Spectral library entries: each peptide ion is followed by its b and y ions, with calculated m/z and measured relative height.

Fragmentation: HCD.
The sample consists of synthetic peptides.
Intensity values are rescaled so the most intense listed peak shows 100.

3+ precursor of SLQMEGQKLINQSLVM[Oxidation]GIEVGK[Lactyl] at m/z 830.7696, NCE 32
(110.071;9) "y1^2"
(201.123;28) "b2"
(219.134;5) "y1"
(276.155;9) "y2"
(309.179;1) "y5^2"
(329.182;19) "b3"
(375.224;13) "y3"
(411.207;7) "y7^2"
(504.266;20) "y4"
(517.284;2) "y9^2"
(589.265;3) "b5"
(617.350;20) "y5"
(729.375;3) "b13^2"
(821.407;4) "y7"
(920.476;100) "y8"
(951.522;1) "y17^2"
(1015.524;4) "b9"
(1033.560;10) "y9"
(1058.542;1) "b19^2"
(1081.563;1) "y19^2"
(1120.592;30) "y10"
(1457.742;4) "b13"

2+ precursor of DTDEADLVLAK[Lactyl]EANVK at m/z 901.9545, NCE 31
(147.113;25) "y1"
(217.082;15) "b2"
(246.181;9) "y2"
(332.109;20) "b3"
(360.224;22) "y3"
(431.261;23) "y4"
(461.151;10) "b4"
(522.308;41) "y9^2"
(560.304;34) "y5"
(622.306;13) "b11^2"
(636.364;3) "y11^2"
(647.216;25) "b6"
(722.346;1) "b13^2"
(760.300;25) "b7"
(760.420;41) "y6"
(831.457;56) "y7"
(859.368;8) "b8"
(944.541;100) "y8"
(972.452;2) "b9"
(1043.489;36) "b10"
(1156.694;5) "y10"
(1243.605;1) "b11"
(1271.721;23) "y11"
(1342.758;4) "y12"
(1471.800;3) "y13"
(1687.875;1) "y15"

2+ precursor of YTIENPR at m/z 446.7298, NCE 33
(175.119;11) "y1"
(265.118;14) "b2"
(272.172;18) "y2"
(314.674;1) "y5^2"
(365.198;1) "y6^2"
(386.215;27) "y3"
(515.257;61) "y4"
(628.341;100) "y5"
(729.389;65) "y6"

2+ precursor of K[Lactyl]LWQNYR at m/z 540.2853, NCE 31
(175.119;21) "y1"
(314.207;16) "b2"
(338.182;5) "y2"
(383.685;2) "y5^2"
(452.225;12) "y3"
(453.229;4) "b6^2"
(500.287;12) "b3"
(580.284;31) "y4"
(742.388;1) "b5"
(766.363;100) "y5"
(879.447;23) "y6"
(905.452;1) "b6"

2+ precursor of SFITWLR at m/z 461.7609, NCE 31
(175.119;16) "y1"
(235.108;48) "b2"
(288.169;1) "y4^2"
(288.203;7) "y2"
(344.711;1) "y5^2"
(348.192;3) "b3"
(449.239;1) "b4"
(474.282;23) "y3"
(575.330;83) "y4"
(635.319;1) "b5"
(688.414;100) "y5"
(748.403;1) "b6"
(835.482;2) "y6"

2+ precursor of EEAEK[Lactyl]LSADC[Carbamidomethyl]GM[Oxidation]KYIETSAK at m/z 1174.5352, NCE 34
(147.113;28) "y1"
(259.092;21) "b2"
(659.288;100) "b5"
(859.404;80) "b7"
(1418.629;99) "y12"
(1689.782;29) "y15"

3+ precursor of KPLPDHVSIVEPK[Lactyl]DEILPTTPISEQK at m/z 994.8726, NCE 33
(147.113;22) "y1"
(226.155;6) "b2"
(275.171;11) "y2"
(339.239;10) "b3"
(404.214;6) "y3"
(437.743;10) "b8^2"
(491.246;28) "y4"
(500.769;8) "y9^2"
(551.319;6) "b5"
(701.383;62) "y6"
(787.446;17) "b7"
(802.430;21) "y7"
(874.478;11) "b8"
(878.959;12) "b15^2"
(987.562;18) "b9"
(1000.531;100) "y9"
(1086.631;18) "b10"
(1113.615;14) "y10"
(1215.673;70) "b11"
(1216.650;54) "y21^2"

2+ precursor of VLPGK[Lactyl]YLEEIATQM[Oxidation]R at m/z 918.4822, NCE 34
(175.119;41) "y1"
(213.160;28) "b2"
(310.213;4) "b3"
(322.154;14) "y2"
(450.213;14) "y3"
(551.261;46) "y4"
(567.350;9) "b5"
(622.298;79) "y5"
(730.413;8) "b6"
(735.369;46) "y11^2"
(735.382;46) "y6"
(812.406;83) "y13^2"
(864.424;58) "y7"
(993.467;100) "y8"
(1101.583;6) "b9"
(1106.551;99) "y9"
(1269.614;99) "y10"
(1469.730;9) "y11"
(1526.752;28) "y12"
(1623.805;29) "y13"

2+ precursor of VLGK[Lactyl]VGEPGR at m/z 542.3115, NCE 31
(175.119;9) "y1"
(213.160;37) "b2"
(232.140;1) "y2"
(270.181;6) "b3"
(329.193;54) "y3"
(378.219;1) "b7^2"
(407.725;6) "y7^2"
(436.235;5) "y8^2"
(455.256;1) "b9^2"
(458.236;9) "y4"
(470.297;23) "b4"
(492.777;8) "y9^2"
(515.257;85) "y5"
(569.366;2) "b5"
(614.326;88) "y6"
(626.387;1) "b6"
(755.430;1) "b7"
(814.442;9) "y7"
(871.463;100) "y8"
(984.547;9) "y9"

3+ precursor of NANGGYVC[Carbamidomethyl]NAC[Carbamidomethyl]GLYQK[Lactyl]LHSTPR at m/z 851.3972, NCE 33
(175.119;51) "y1"
(186.087;27) "b2"
(272.172;100) "y2"
(300.130;57) "b3"
(357.152;69) "b4"
(373.219;35) "y3"
(460.251;25) "y4"
(1098.520;83) "y18^2"
(1351.552;24) "b13"

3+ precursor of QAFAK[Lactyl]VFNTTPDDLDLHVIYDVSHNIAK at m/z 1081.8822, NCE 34
(147.113;57) "y1"
(200.103;52) "b2"
(218.150;39) "y2"
(347.171;98) "b3"
(418.208;55) "b4"
(445.277;38) "y4"
(582.336;33) "y5"
(618.325;35) "b5"
(768.436;50) "y7"
(883.463;35) "y8"
(1032.523;35) "y18^2"
(1046.526;50) "y9"
(1083.047;100) "y19^2"
(1159.611;72) "y10"
(1258.679;38) "y11"

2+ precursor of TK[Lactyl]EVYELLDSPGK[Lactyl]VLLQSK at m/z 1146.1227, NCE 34
(147.113;8) "y1"
(234.145;24) "y2"
(302.171;82) "b2"
(362.203;12) "y3"
(431.214;100) "b3"
(475.287;32) "y4"
(530.282;29) "b4"
(588.372;36) "y5"
(687.440;17) "y6"
(693.345;9) "b5"
(822.388;9) "b6"
(935.472;8) "b7"
(1041.630;41) "y9"
(1128.662;26) "y10"
(1243.689;22) "y11"
(1356.773;25) "y12"
(1469.857;9) "y13"
(1598.900;6) "y14"
(1761.963;9) "y15"

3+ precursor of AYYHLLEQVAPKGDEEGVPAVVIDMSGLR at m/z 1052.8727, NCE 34
(175.119;12) "y1"
(235.108;3) "b2"
(288.203;2) "y2"
(345.224;1) "y3"
(432.257;3) "y4"
(535.230;20) "b4"
(559.287;1) "b9^2"
(563.297;27) "y5"
(579.321;1) "y11^2"
(648.314;22) "b5"
(678.324;8) "y6"
(761.398;13) "b6"
(791.408;12) "y7"
(793.404;3) "b14^2"
(890.476;19) "y8"
(936.480;2) "y18^2"
(985.007;7) "y19^2"
(989.545;11) "y9"
(1000.492;3) "b18^2"
(1018.499;13) "b8"
(1020.525;5) "y20^2"
(1060.582;7) "y10"
(1117.568;14) "b9"
(1157.635;100) "y11"
(1188.605;19) "b10"
(1256.703;3) "y12"
(1285.658;2) "b11"
(1313.725;9) "y13"
(1363.181;3) "b25^2"
(1442.767;5) "y14"
(1571.810;4) "y15"
(1743.858;5) "y17"
(1969.006;3) "y19"

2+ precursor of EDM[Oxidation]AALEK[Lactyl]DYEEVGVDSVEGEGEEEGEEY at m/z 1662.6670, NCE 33
(182.081;83) "y1"
(245.077;84) "b2"
(311.124;56) "y2"
(497.188;28) "y4"
(626.230;32) "y5"
(755.273;40) "y6"
(941.337;33) "y8"
(1127.401;100) "y10"
(1256.444;47) "y11"